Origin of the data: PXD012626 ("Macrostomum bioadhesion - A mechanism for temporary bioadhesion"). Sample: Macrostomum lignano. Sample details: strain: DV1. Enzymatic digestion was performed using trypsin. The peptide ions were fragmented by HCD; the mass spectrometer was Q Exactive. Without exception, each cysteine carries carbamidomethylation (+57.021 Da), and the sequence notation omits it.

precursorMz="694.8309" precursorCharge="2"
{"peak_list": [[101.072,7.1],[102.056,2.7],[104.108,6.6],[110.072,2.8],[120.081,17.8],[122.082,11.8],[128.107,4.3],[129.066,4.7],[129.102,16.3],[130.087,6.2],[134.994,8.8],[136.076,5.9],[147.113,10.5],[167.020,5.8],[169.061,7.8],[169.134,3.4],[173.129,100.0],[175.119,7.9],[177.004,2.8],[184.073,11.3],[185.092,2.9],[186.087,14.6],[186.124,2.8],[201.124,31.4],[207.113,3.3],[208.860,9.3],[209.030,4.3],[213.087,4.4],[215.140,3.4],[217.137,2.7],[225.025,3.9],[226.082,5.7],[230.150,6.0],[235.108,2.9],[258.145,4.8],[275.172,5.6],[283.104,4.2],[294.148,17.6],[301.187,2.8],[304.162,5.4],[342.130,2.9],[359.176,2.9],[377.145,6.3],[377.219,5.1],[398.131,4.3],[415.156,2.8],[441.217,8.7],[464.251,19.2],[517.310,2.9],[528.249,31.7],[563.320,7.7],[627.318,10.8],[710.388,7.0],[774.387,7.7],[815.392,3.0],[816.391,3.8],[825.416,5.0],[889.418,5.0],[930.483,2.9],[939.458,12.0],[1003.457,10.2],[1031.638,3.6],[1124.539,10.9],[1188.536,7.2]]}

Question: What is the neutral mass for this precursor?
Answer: 1387.647 Da, the result of (m/z minus 1.00728) times 2.

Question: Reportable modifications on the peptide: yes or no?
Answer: Yes. Reportable: oxidation on M11.

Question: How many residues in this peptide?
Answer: Residue count: 12.

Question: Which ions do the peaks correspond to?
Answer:
101.072 immonium Q
120.081 immonium F
129.102 y1-H2O+
130.087 y1-NH3+
147.113 y1+
173.129 a2+
186.087 internal-GQ
201.124 b2+
207.113 internal-SF-CO
230.150 a3+
235.108 internal-SF
258.145 b3+
294.148 y2+
377.145 internal-NDF
377.219 y3-CH4SO+
415.156 internal-GQND
441.217 y3+
464.251 y4-CH4SO+
528.249 y4+
563.320 y5-CH4SO+
627.318 y5+
710.388 y6-CH4SO+
774.387 y6+
825.416 y7-CH4SO+
889.418 y7+
939.458 y8-CH4SO+
1003.457 y8+
1124.539 y10-CH4SO+
1188.536 y10+

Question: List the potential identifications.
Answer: SLGQNDFVSFM[Oxidation]K, secure

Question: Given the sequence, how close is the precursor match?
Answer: +2.2 ppm, based on a calculated m/z of 694.8294.

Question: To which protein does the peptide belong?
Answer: Calmodulin (A0A1I8HMP7), residues 56 to 67; number of other genes with the same peptide: 4.

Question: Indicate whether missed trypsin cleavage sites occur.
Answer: No missed cleavages.